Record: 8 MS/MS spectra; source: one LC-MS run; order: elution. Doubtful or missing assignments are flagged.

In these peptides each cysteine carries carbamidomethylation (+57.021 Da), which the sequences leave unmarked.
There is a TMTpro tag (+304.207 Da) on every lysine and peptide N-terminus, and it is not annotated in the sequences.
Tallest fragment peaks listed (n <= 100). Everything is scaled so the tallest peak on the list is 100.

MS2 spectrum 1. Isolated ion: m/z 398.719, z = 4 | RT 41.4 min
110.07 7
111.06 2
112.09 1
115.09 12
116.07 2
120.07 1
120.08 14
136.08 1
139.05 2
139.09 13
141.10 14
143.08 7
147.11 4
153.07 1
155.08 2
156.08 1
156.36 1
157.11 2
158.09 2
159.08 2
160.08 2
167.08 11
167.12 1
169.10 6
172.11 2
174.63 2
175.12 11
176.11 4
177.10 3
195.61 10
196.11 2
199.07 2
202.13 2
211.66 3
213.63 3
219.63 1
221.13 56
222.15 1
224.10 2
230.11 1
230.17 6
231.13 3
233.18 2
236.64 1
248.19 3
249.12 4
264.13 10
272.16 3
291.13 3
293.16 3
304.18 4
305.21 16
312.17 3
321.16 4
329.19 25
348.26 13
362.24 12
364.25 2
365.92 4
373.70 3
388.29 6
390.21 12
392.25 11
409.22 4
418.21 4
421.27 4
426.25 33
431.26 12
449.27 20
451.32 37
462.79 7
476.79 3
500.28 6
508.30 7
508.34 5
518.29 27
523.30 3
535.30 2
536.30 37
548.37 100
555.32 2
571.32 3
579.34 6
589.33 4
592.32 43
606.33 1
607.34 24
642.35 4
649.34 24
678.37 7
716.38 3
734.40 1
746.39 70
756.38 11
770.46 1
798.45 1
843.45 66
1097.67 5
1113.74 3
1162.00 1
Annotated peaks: 112.09 [Imm-R-NH3] | 115.09 [internal-AA-CO] | 139.09 [internal-S(-18.01)P-CO] | 141.10 [internal-AP-CO] | 143.08 [internal-AA] | 155.08 [internal-PG] | 157.11 [y1-H2O] | 158.09 [y1-NH3] | 159.08 [internal-SA] | 167.08 [internal-S(-18.01)P] | 169.10 [internal-AP] | 175.12 [y1] | 213.63 [y4²⁺] | 224.10 [internal-PGS(-18.01)] | 230.11 [internal-SAA] | 264.13 [internal-S(-18.01)PP] | 305.21 [whole tag] | 312.17 [y3-NH3] | 321.16 [internal-PPGS(-18.01)] | 329.19 [y3] | 362.24 [b1] | 373.70 [y8²⁺] | 409.22 [y4-NH3] | 418.21 [internal-PPGS(-18.01)P] | 421.27 [a2] | 426.25 [y4] | 431.26 [b2-H2O] | 449.27 [b2] | 508.30 [a3] | 518.29 [b3-H2O] | 523.30 [y5] | 536.30 [b3] | 579.34 [a4] | 589.33 [b4-H2O] | 592.32 [y6] | 607.34 [b4] | 649.34 [y7] | 678.37 [b5] | 746.39 [y8] | 843.45 [y9]
Potential peptides:
#1 GSSAAAPPGS(-18.01)PPPGR (90%)
PTMs: dehydration on S10 | Molecular formula: C63[13C]7H111N19[15N]2O21 | Explained intensity: 58% | Source protein: Serine/threonine-protein kinase 32C (Stk32c, D4A3D9) | Order not fixed by the main ion series: P13-G14

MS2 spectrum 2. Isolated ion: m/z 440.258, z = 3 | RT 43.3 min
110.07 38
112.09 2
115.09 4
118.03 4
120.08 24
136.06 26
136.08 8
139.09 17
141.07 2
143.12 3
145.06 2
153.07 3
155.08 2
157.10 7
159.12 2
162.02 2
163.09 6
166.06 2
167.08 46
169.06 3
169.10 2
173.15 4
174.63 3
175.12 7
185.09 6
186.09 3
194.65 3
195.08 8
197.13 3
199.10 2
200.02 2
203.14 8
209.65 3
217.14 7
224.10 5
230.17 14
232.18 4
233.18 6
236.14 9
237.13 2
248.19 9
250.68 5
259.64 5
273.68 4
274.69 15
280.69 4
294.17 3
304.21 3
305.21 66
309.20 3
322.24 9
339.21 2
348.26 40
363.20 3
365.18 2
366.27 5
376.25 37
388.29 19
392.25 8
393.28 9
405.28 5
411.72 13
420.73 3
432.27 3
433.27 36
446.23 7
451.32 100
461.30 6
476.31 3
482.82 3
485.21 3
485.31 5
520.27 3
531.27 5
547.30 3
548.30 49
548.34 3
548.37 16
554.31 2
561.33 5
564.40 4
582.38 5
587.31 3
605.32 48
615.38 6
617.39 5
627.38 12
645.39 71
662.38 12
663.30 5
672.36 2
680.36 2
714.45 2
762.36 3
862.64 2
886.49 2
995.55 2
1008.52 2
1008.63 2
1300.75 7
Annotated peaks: 224.10 [internal-GPS(-18.01)] | 274.69 [y2²⁺] | 305.21 [whole tag] | 309.20 [y3²⁺] | 405.28 [a1] | 433.27 [b1] | 451.32 [y1] | 531.27 [b2-NH3] | 548.30 [b2] | 548.37 [y2] | 587.31 [b3-H2O] | 605.32 [b3] | 617.39 [y3] | 714.45 [y4] | 886.49 [y6]
Potential peptides:
#1 QDGPS(-18.01)PK (90%)
PTMs: dehydration on S5 | Molecular formula: C46[13C]14H97N11[15N]4O17 | Explained intensity: 35% | Source protein: Netrin receptor UNC5A (Unc5a, O08721) | Order not fixed by the main ion series: none

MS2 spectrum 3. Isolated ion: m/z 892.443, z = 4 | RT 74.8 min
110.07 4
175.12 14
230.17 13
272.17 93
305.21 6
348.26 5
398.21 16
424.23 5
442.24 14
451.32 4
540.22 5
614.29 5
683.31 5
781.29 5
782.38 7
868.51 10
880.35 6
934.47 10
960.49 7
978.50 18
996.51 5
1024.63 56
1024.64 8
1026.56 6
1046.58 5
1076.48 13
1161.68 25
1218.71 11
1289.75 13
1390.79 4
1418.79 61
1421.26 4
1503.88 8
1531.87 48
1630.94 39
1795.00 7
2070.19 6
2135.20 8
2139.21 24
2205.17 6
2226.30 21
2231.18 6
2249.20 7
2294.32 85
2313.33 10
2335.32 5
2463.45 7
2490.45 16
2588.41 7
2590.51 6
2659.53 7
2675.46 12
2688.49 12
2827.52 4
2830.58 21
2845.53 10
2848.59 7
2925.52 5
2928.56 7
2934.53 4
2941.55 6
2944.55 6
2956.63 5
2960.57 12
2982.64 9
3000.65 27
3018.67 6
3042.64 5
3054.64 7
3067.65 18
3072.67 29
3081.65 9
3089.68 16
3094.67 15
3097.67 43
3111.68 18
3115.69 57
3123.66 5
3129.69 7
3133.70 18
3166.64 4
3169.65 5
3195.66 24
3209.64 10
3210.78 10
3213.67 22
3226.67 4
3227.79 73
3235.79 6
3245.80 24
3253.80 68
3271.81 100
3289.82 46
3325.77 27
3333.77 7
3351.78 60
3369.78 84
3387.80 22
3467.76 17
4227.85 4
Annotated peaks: 110.07 [Imm-H] | 175.12 [y1] | 272.17 [y2] | 305.21 [whole tag] | 348.26 [a1] | 442.24 [y4-H3PO4] | 540.22 [y4] | 614.29 [y6-H3PO4] | 781.29 [y7-H3PO4] | 880.35 [y8-H3PO4] | 1024.63 [b4] | 1076.48 [y10-H3PO4] | 1161.68 [b5] | 1218.71 [b6] | 1289.75 [b7] | 1390.79 [a8] | 1418.79 [b8] | 1503.88 [a9] | 1531.87 [b9] | 1630.94 [b10] | 2226.30 [b12] | 2590.51 [b16-H3PO4] | 2688.49 [b16]
Potential peptides:
#1 AKTDHGAEIVYKS(+79.97)PVVS(+79.97)GDTS(+79.97)PR (85%)
#2 AKTDHGAEIVYKS(+79.97)PVVS(+79.97)GDT(+79.97)SPR (10%)
Too few site-determining ions to place the modification firmly.
PTMs: phosphorylation on S13, phosphorylation on S17 and phosphorylation on S21 | Molecular formula: C128[13C]21H246N33[15N]6O54P3 | Explained intensity: 26% | Order not fixed by the main ion series: A1-D4, Y11-K12, S13-V16, S17-D19, T20-S21

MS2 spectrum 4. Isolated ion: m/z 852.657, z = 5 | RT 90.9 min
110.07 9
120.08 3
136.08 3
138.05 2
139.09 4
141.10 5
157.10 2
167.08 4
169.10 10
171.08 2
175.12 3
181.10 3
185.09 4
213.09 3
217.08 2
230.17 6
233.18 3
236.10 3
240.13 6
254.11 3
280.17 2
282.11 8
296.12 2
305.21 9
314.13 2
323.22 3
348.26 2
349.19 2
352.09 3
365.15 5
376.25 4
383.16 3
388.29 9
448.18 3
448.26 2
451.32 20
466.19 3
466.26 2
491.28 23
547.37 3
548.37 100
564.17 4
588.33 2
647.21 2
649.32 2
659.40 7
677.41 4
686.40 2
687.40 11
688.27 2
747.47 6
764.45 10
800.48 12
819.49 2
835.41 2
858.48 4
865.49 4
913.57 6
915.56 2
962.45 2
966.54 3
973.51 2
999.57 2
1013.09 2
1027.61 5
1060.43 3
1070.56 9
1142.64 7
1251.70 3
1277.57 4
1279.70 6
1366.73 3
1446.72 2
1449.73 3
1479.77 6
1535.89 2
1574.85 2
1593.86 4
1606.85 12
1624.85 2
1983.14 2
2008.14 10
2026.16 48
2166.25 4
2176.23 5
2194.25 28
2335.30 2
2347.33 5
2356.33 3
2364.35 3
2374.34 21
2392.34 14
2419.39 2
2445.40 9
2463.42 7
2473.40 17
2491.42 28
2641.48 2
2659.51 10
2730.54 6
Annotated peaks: 110.07 [Imm-H] | 141.10 [internal-PA-CO] | 157.10 [internal-PS-CO] | 167.08 [internal-PS-H2O] | 169.10 [internal-PA] | 185.09 [internal-PS] | 213.09 [internal-DP] | 217.08 [internal-DT] | 240.13 [internal-PAA] | 296.12 [internal-PDT-H2O] | 305.21 [whole tag] | 314.13 [internal-PDT] | 348.26 [a1] | 376.25 [b1] | 451.32 [y1] | 491.28 [b2] | 548.37 [y2] | 588.33 [b3] | 659.40 [y3-H2O] | 677.41 [y3] | 687.40 [b4] | 747.47 [internal-SNLK] | 764.45 [y4] | 800.48 [b5] | 865.49 [y5] | 913.57 [b6] | 966.54 [y6] | 1027.61 [b7] | 1142.64 [b8] | 1251.70 [a9] | 1279.70 [b9] | 1366.73 [b10] | 1449.73 [y11] | 1593.86 [b12] | 1624.85 [y26-H3PO4²⁺] | 2008.14 [b13-H2O] | 2026.16 [b13] | 2166.25 [a15] | 2176.23 [b15-H2O] | 2194.25 [b15] | 2374.34 [b17-H3PO4] | 2473.40 [b18-H3PO4] | 2641.48 [b20-H3PO4]
Potential peptides:
#1 ADPVLLNN(+0.98)HSNLKPAPT(+79.97)VPAAPSSPDTTSEPK (90%)
PTMs: deamidation on N8 and phosphorylation on T17 | Molecular formula: C166[13C]21H304N41[15N]6O62P | Explained intensity: 65% | Source protein: Cell cycle exit and neuronal differentiation protein 1 (Cend1, Q5FVI4) | Order not fixed by the main ion series: N11-L12, P14-A15, P16-A21, P22-D26

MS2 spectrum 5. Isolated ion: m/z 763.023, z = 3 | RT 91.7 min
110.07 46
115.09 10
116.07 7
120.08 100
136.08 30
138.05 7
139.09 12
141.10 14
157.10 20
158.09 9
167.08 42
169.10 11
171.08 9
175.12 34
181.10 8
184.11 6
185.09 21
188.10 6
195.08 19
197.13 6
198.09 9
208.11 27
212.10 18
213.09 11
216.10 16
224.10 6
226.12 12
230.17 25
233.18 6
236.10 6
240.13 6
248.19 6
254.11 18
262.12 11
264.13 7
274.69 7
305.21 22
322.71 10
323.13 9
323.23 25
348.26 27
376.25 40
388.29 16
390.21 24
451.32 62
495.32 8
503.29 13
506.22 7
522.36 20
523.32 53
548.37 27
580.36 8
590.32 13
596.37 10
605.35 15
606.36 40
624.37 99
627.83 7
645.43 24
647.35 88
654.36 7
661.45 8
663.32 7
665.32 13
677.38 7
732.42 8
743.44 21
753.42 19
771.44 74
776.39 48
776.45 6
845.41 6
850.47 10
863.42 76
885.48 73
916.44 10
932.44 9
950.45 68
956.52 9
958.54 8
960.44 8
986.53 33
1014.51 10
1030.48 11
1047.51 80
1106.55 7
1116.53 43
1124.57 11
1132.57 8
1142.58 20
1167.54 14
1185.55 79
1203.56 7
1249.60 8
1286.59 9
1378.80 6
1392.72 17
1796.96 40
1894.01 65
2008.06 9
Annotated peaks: 120.08 [Imm-F] | 157.10 [internal-PS-CO] | 158.09 [y1-NH3] | 167.08 [internal-PS-H2O] | 175.12 [y1] | 185.09 [internal-PS] | 188.10 [internal-NT-CO] | 198.09 [internal-NT-H2O] | 216.10 [internal-NT] | 262.12 [internal-FN] | 305.21 [whole tag] | 348.26 [a1] | 376.25 [b1] | 390.21 [y3] | 495.32 [a2] | 503.29 [y4] | 523.32 [b2] | 590.32 [y5] | 596.37 [a3] | 606.36 [b3-H2O] | 624.37 [b3] | 647.35 [y6] | 743.44 [a4] | 753.42 [b4-H2O] | 771.44 [b4] | 776.39 [y7] | 845.41 [y8-H2O] | 863.42 [y8] | 885.48 [b5] | 932.44 [y9-H2O] | 950.45 [y9] | 958.54 [a6] | 986.53 [b6] | 1030.48 [y10-NH3] | 1047.51 [y10] | 1116.53 [y11-H3PO4] | 1142.58 [b8-H3PO4] | 1203.56 [y12-H3PO4]
Potential peptides:
#1 AFTFNTSS(+79.97)PSSEGSLSQR (70%)
#2 AFTFNTS(+79.97)SPSSEGSLSQR (25%)
Too few site-determining ions to place the modification firmly.
Source protein: RAF proto-oncogene serine/threonine-protein kinase (Raf1, P11345)

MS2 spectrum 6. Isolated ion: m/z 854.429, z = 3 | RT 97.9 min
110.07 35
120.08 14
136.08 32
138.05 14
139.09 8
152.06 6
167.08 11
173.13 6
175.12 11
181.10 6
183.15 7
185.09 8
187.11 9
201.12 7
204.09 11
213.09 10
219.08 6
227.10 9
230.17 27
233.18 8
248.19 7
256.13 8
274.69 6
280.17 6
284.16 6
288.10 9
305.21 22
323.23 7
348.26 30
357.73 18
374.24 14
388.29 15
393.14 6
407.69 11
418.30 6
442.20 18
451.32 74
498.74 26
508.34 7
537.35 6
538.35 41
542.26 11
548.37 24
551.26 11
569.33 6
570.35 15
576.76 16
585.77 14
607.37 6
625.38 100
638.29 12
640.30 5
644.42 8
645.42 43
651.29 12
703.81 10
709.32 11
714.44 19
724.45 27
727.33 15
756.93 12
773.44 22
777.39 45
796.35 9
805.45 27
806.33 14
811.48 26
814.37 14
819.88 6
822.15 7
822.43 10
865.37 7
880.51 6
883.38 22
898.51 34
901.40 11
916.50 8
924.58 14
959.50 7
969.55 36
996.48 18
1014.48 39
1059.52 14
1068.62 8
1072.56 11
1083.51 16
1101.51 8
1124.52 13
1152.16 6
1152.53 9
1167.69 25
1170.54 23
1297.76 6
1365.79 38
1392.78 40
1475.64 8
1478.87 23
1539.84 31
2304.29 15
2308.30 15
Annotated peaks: 256.13 [internal-PSA] | 305.21 [whole tag] | 393.14 [internal-SSMS] | 451.32 [y1] | 538.35 [y2] | 569.33 [y9-H2O²⁺] | 607.37 [y3-H2O] | 625.38 [y3] | 638.29 [b3-H2O] | 709.32 [b4-H2O] | 724.45 [y4] | 727.33 [b4] | 796.35 [b5-H2O] | 811.48 [y5] | 814.37 [b5] | 822.43 [y14-NH3²⁺] | 880.51 [y6-H2O] | 883.38 [b6-H2O] | 898.51 [y6] | 901.40 [b6] | 916.50 [b7-H3PO4] | 969.55 [y7] | 996.48 [b7-H2O] | 1014.48 [b7] | 1068.62 [y8] | 1083.51 [b8-H2O] | 1101.51 [b8] | 1170.54 [b9-H2O] | 1475.64 [b12-H2O]
Potential peptides:
#1 S(+79.97)PSASSLSSMSSVASSVSSK (98%)
PTMs: phosphorylation on S1 | Molecular formula: C90[13C]14H180N23[15N]4O42PS | Explained intensity: 38% | Order not fixed by the main ion series: S1-A4, S9-S12

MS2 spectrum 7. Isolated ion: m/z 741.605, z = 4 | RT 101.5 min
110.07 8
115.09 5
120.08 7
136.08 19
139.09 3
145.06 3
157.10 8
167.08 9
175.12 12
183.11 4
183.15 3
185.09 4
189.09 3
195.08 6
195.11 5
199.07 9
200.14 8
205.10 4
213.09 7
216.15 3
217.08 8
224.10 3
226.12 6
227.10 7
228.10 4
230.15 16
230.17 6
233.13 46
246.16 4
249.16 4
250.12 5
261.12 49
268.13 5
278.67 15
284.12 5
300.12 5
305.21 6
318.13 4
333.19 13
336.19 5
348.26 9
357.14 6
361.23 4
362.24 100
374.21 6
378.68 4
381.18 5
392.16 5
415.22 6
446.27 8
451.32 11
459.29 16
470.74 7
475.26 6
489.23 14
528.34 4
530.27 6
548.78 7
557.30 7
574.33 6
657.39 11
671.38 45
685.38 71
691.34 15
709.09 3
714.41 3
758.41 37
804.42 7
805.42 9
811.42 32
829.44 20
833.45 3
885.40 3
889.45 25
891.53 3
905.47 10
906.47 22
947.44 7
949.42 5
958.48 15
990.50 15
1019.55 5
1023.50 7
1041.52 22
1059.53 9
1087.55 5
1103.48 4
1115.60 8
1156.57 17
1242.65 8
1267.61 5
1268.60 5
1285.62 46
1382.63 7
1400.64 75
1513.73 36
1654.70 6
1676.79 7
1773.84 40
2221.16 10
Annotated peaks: 136.08 [Imm-Y] | 139.09 [internal-S(-18.01)P-CO] | 145.06 [internal-GS] | 157.10 [internal-SP-CO] | 167.08 [internal-S(-18.01)P] | 175.12 [y1] | 185.09 [internal-SP] | 189.09 [internal-SE-CO] | 195.11 [internal-PP] | 199.07 [internal-ES(-18.01)] | 217.08 [internal-SE] | 226.12 [internal-PQ] | 227.10 [internal-PE] | 233.13 [internal-PY-CO] | 246.16 [y2] | 261.12 [internal-PY] | 284.12 [internal-PEG] | 300.12 [internal-SET-H2O] | 305.21 [whole tag] | 318.13 [internal-SET] | 333.19 [y3] | 336.19 [y6²⁺] | 362.24 [b1] | 374.21 [internal-PYI] | 381.18 [internal-PPEG] | 392.16 [internal-MPY] | 446.27 [y4] | 459.29 [b2] | 489.23 [internal-PYID] | 528.34 [a3] | 557.30 [y5-NH3] | 574.33 [y5] | 657.39 [a4] | 671.38 [y6] | 685.38 [b4] | 758.41 [y7] | 811.42 [b6-H2O] | 829.44 [b6] | 889.45 [y8] | 958.48 [b7] | 990.50 [y9] | 1041.52 [b8-H2O] | 1059.53 [b8] | 1087.55 [y10] | 1156.57 [y11] | 1267.61 [y12-H2O] | 1268.60 [y12-NH3] | 1285.62 [y12] | 1382.63 [y13-H2O] | 1400.64 [y13] | 1513.73 [y14] | 1676.79 [y15] | 1773.84 [y16]
Potential peptides:
#1 GPPEGSETMPYIDES(-18.01)PTMSPQLSAR (85%)
PTMs: dehydration on S15 | Molecular formula: C121[13C]7H200N30[15N]2O44S2 | Explained intensity: 75% | Source protein: Active breakpoint cluster region-related protein (Abr, A0A0G2JTR4) | Order not fixed by the main ion series: P3-E4, G5-S6

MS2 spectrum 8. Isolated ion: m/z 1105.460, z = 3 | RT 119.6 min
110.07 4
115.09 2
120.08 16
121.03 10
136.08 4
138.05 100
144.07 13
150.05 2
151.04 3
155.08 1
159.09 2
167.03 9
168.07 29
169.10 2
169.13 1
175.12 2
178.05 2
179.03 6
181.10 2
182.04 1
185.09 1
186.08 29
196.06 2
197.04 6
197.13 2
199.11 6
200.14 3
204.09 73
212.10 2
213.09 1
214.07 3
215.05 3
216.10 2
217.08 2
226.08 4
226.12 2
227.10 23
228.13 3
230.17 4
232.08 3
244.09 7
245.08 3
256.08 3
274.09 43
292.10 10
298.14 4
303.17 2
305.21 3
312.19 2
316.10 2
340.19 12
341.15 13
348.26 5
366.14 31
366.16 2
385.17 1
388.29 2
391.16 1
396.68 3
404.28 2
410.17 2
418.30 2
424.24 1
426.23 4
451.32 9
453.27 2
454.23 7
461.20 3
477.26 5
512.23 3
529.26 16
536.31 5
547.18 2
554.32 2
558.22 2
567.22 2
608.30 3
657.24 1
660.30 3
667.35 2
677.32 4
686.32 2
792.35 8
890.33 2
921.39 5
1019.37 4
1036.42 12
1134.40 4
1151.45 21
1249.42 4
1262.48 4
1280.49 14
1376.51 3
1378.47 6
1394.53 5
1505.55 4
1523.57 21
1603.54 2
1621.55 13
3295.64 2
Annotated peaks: 120.08 [Imm-F] | 298.14 [internal-APE] | 303.17 [y3] | 305.21 [whole tag] | 340.19 [internal-PEI] | 341.15 [internal-PEN] | 391.16 [internal-NEF] | 410.17 [internal-FFD] | 453.27 [internal-PEII] | 454.23 [internal-PENL] | 477.26 [b2] | 512.23 [y5-NH3] | 529.26 [y5] | 554.32 [internal-PEIIT] | 608.30 [b3] | 660.30 [y6] | 677.32 [b4-H3PO4] | 792.35 [b5-H3PO4] | 890.33 [b5] | 921.39 [b6-H3PO4] | 1019.37 [b6] | 1036.42 [b7-H3PO4] | 1134.40 [b7] | 1151.45 [b8-H3PO4] | 1249.42 [b8] | 1280.49 [b9-H3PO4] | 1378.47 [b9] | 1394.53 [b10-H3PO4] | 1523.57 [b11-H3PO4] | 1603.54 [b11-H2O] | 1621.55 [b11]
Potential peptides:
#1 GDMS(+79.97)DEDDENEFFDAPEIITMPENLG (99%)
PTMs: phosphorylation on S4 | Molecular formula: C131[13C]7H206N29[15N]2O57PS2 | Explained intensity: 29% | Source protein: Oxysterol-binding protein (Osbp, D4A9D8) | Order not fixed by the main ion series: G1-D2, S4-D5, N10-E11, F12-T20, P22-E23, N24-G26

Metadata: Sample from Rattus norvegicus. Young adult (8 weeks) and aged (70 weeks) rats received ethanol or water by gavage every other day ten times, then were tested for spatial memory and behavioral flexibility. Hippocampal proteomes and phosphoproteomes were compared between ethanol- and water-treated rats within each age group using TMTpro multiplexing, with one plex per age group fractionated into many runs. Sample details: material: hippocampus; time: aged (70 weeks old at start); extract: phosphopeptide enrichment; tmt mix: ethanol gavage and water gavage rats; fraction: 4. Digestion protease: trypsin. Analysis was carried out on Q Exactive HF.